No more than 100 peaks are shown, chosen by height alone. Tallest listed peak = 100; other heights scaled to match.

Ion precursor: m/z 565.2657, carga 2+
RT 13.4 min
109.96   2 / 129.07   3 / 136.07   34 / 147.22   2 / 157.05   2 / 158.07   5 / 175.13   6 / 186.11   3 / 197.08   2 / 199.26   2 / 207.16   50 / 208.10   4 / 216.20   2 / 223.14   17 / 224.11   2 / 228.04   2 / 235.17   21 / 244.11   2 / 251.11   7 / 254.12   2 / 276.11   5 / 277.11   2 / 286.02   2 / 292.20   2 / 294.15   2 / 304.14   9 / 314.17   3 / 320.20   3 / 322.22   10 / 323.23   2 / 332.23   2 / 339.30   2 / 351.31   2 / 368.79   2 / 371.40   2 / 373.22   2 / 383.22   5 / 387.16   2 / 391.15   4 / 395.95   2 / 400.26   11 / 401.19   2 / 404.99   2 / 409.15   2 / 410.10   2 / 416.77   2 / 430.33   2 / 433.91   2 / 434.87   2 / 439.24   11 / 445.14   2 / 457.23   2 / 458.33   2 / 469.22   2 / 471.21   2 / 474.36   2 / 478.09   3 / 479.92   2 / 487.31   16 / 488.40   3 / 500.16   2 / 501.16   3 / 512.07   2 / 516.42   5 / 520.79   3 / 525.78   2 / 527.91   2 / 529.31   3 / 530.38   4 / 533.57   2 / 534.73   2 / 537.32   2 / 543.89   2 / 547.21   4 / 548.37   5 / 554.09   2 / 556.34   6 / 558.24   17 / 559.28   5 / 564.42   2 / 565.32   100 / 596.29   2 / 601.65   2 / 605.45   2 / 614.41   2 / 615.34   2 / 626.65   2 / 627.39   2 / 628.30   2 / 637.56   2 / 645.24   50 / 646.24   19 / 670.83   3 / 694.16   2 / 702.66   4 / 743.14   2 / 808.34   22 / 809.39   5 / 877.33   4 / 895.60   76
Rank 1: AYSYSASPQR [confident]
PTMs: none
Formula: C49H72N14O17
Theoretical neutral mass: 1128.5200 Da
Mass error: -2.8 ppm
Cleavages seen: 7 of 9
From protein: Transmembrane protein 39B (TMEM39B, Q9GZU3)
Residues: 476-485
Precursor neutral mass: 1128.517 Da
Fragment assignments: immonium Y 136.07, y1 175.13, a2 207.16, b2 235.17, a3 294.15, b3-H2O 304.14, b3 322.22, y3 400.26, y3 isotope 401.19, y8-H2O++ 439.24, a4 457.23, y4 487.31, y4 isotope 488.40, prec-H2O++ 556.34, y5 558.24, y5 isotope 559.28, y6-H2O 627.39, y6 645.24, y6 isotope 646.24, y7 808.34, y8 895.60

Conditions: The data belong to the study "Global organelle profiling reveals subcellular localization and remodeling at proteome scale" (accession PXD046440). Species in the dataset: Homo sapiens and Human coronavirus OC43. Proteins were digested with trypsin. The fragmentation method was HCD, and the measurements were made on Orbitrap Fusion Lumos. Fragment masses are of low resolution, good to about 0.5 m/z.